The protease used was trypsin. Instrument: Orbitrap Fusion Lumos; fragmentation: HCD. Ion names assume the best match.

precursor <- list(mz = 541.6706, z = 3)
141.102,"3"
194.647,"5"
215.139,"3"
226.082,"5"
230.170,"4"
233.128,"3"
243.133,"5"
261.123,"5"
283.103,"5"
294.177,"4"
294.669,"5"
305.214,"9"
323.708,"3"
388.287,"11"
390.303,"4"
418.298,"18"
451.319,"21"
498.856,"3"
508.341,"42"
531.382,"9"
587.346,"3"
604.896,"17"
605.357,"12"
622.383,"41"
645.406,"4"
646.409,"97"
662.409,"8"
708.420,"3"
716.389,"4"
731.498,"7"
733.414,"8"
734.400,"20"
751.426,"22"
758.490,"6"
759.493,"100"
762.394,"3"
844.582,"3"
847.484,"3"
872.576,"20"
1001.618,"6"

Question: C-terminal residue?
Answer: Lysine [K].

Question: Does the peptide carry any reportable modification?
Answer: Yes. What should be reported: a TMTpro tag on the N-terminus and a TMTpro tag on K9.

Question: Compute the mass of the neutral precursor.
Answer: Evaluating 3 × (m/z − 1.00728) gives 1621.990 Da.

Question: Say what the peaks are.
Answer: y1 +K(+304.21) = 451.32, y2 +G = 508.34, y3 +N = 622.38, y4 +E = 751.43, b1 +(+304.21)-I = 418.30, b2 +I = 531.38, b3 +D = 646.41, b4 +L = 759.49, b5 +L = 872.58, b6 +E = 1001.62, y3-NH3 = 605.36, y4-H2O = 733.41, y4-NH3 = 734.40, y5-NH3 = 847.48, a1 = 390.30, a4 = 731.50, a5 = 844.58, internal LE-CO = 215.14, internal LE = 243.13, whole tag = 305.21

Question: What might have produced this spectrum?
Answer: (+304.21)-IIDLLENGK(+304.21)
Confidence: high, 99%
Alternative assignments: none